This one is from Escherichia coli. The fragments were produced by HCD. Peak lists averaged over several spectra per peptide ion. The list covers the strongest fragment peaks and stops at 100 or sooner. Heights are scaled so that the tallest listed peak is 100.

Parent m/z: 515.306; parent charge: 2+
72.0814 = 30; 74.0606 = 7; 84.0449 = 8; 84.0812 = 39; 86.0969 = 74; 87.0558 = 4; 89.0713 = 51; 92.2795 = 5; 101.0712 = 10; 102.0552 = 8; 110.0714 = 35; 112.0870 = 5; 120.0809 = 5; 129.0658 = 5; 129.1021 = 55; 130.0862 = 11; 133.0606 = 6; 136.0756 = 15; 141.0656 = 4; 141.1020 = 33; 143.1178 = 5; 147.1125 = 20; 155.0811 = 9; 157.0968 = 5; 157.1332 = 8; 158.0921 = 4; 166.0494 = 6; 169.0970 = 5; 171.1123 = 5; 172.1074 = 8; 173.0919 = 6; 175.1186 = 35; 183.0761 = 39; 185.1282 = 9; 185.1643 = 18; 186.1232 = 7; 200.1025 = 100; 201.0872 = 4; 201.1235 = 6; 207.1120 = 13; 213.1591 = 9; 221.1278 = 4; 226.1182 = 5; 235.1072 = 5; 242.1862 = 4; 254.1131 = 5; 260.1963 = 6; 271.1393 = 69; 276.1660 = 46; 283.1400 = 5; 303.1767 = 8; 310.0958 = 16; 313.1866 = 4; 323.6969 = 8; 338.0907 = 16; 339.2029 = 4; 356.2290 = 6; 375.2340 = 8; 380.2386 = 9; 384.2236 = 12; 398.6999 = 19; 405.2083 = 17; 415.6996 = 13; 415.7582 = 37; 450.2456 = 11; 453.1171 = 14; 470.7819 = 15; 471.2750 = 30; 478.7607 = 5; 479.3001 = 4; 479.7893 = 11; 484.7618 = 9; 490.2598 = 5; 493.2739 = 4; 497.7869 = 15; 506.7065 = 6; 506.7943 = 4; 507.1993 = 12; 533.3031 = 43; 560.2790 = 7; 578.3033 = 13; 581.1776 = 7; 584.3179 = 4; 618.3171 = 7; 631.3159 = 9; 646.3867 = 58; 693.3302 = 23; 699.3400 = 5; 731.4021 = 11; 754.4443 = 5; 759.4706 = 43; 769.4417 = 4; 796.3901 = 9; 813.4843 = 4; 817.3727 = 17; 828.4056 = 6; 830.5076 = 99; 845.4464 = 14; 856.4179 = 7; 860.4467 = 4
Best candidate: AQALLKETR, high, 99%
Calculated mass: 1028.5978 Da; Explained intensity: 56%; Bonds covered: 8 of 8; Residues the ladder does not order: none
Labelled peaks: 74.0606 [immonium T]; 84.0449 [immonium E-18]; 84.0812 [immonium K-17]; 86.0969 [immonium L/I]; 101.0712 [immonium Q]; 102.0552 [immonium E]; 112.0870 [immonium R-17]; 157.1332 [internal AL-28]; 158.0921 [y1-17]; 172.1074 [a2]; 175.1186 [y1]; 183.0761 [b2-17]; 185.1282 [internal AL]; 200.1025 [b2]; 242.1862 [internal LK]; 254.1131 [b3-17]; 271.1393 [b3]; 276.1660 [y2]; 313.1866 [internal QAL]; 323.6969 [y5^2]; 356.2290 [a4]; 380.2386 [y6^2]; 384.2236 [b4]; 405.2083 [y3]; 415.7582 [y7^2]; 470.7819 [y8-18^2]; 471.2750 [y8-17^2]; 479.3001 [b5-18]; 479.7893 [y8^2]; 506.7943 [parent-17^2]; 533.3031 [y4]; 646.3867 [y5]; 754.4443 [b7]; 759.4706 [y6]; 813.4843 [y7-17]; 830.5076 [y7]